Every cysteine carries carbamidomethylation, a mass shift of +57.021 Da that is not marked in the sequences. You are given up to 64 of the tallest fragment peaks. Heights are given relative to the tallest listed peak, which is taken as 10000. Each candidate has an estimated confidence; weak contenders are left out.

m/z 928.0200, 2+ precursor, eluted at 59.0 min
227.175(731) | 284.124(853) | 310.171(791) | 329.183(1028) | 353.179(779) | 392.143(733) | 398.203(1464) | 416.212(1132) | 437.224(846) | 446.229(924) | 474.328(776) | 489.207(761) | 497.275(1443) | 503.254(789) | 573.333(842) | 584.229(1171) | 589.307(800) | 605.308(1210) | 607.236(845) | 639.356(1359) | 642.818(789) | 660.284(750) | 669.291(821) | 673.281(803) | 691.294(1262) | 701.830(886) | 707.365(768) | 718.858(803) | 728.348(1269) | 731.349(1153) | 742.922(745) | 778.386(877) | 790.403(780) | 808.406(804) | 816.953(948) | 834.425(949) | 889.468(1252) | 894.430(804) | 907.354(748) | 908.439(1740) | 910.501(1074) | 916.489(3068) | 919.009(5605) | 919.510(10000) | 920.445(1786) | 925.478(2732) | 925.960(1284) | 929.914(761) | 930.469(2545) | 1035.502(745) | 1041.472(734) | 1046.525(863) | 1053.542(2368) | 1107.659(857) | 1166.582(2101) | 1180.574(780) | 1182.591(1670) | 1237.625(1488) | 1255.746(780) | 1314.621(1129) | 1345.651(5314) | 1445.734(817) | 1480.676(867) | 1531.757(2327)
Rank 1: QLQTEFLDHGVLTLLK (prob. 0.60)
Neutral mass: 1854.025 Da
Fragment annotation: 474.328 y4, 1255.746 y11, 353.179 b3-NH3, 919.009 parent-H2O²⁺, 919.510 parent-NH3²⁺
Looks chimeric with: EVFEDAYSPTIEAVMR, 2+, precursor 928.94. Ions: 605.308 y5, 691.294 b6, 916.489 y8, 1166.582 y10, 1237.625 y11

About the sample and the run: The sample is from Arabidopsis thaliana. Sample conditions: extract: IgG bead affinity purification, in-gel tryptic digest. Digestion protease: trypsin. MS used: maXis.